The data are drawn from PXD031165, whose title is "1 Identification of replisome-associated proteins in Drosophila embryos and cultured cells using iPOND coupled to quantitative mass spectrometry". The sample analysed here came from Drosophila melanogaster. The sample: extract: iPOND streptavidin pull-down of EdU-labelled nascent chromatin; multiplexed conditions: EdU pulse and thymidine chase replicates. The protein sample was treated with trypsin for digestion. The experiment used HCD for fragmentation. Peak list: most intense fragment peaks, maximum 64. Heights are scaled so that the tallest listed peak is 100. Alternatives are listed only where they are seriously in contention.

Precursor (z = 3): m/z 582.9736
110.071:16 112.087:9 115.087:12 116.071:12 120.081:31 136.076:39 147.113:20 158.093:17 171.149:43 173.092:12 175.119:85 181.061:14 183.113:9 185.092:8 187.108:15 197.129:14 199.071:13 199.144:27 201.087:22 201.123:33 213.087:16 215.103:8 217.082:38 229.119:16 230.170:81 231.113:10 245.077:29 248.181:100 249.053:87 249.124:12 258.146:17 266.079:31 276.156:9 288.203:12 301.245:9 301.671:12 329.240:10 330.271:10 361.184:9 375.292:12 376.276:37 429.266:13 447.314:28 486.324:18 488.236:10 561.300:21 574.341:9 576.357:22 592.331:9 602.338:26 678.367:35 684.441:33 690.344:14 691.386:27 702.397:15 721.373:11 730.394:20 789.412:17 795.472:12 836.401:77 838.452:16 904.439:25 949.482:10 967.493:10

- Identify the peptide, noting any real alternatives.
  1. DEK[TMT6plex]QIDVETVADR	secure, 99%

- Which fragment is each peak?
  175.119 [y1], 361.184 [y3], 561.300 [y5], 690.344 [y6], 789.412 [y7], 904.439 [y8], 245.077 [b2], 602.338 [b3], 301.671 [b3 2+], 730.394 [b4], 158.093 [y1-NH3], 217.082 [a2], 574.341 [a3], 702.397 [a4], 112.087 [immonium R-NH3], 230.170 [intact tag]

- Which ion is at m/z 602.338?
  It is b3 at m/z 602.338: the first 3 residues (DEK), charge 1+.